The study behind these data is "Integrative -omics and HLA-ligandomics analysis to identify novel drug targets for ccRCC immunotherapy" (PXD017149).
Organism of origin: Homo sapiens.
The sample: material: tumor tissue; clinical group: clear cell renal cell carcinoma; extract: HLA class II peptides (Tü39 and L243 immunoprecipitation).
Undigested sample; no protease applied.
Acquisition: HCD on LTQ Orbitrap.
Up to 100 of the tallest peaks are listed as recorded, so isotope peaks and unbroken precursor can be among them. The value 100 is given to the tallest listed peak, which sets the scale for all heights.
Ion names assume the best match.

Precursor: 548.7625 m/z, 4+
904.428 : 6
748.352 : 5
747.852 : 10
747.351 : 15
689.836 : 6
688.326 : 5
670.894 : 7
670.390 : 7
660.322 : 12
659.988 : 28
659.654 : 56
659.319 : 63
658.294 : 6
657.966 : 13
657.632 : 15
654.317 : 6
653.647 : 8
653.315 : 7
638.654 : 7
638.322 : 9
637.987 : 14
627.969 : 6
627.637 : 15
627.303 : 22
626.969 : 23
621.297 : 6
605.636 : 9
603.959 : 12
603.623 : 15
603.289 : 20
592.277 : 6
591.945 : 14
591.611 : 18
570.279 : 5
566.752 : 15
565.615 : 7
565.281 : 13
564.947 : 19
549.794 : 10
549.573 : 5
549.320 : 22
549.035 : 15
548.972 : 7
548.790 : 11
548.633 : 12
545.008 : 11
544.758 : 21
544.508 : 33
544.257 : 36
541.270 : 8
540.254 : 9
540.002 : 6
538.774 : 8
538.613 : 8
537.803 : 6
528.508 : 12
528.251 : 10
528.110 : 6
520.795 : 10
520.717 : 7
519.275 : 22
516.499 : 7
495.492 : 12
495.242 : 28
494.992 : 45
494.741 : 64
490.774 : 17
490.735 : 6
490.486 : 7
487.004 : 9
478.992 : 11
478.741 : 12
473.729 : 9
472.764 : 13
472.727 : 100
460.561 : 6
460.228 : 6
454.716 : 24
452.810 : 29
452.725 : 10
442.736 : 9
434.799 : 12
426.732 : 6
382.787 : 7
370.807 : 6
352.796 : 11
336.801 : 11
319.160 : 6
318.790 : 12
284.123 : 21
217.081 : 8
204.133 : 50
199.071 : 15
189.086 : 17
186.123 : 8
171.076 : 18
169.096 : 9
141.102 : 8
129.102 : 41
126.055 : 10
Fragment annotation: y19++++ at 494.741 | y19+++ at 659.319 | y19+++ isotope at 659.654 | y2 at 204.133 | y19++++ isotope at 494.992 | y1-H2O at 129.102 | precursor-H2O++++ at 544.257 | precursor-NH3++++ at 544.508 | y19+++ 2nd isotope at 659.988 | y19++++ 2nd isotope at 495.242 | y18+++ at 626.969 | y18+++ isotope at 627.303 | y5 at 519.275 | precursor-NH3++++ isotope at 544.758 | int. PAD at 284.123 | y17+++ at 603.289 | y16+++ at 564.947 | a2 at 189.086 | y14++ at 747.351 | b2-H2O at 199.071 | y18+++ 2nd isotope at 627.637 | y17+++ isotope at 603.623 | y16+++ isotope at 565.281 | y19++++ 3rd isotope at 495.492 | y19+++ 3rd isotope at 660.322 | y17+++ 2nd isotope at 603.959 | precursor-NH3++++ 2nd isotope at 545.008 | y14++ isotope at 747.852 | b2 at 217.081 | y15+++ at 541.270 | y2-H2O at 186.123 | y20++++ at 516.499 | y16+++ 2nd isotope at 565.615 | y13++ at 689.836 | y17++ at 904.428 | y13+++ isotope at 460.561 | y13+++ at 460.228 | y18+++ 3rd isotope at 627.969 | y3 at 319.160 | y20+++ at 688.326 | y14++ 2nd isotope at 748.352
Peptide call: ESPADAKDAARDM(+15.99)NGKSLDGK
Posterior probability: 99%
Modified residues: oxidation on M13
Formula: C87H146N28O36S
Monoisotopic mass: 2191.0175 Da
Precursor mass error: +1.5 ppm
Share of listed intensity explained: 54%
Observed mass: 2191.021 Da
Order not fixed by the main ion series: A9-K16, S17-L18, G20-K21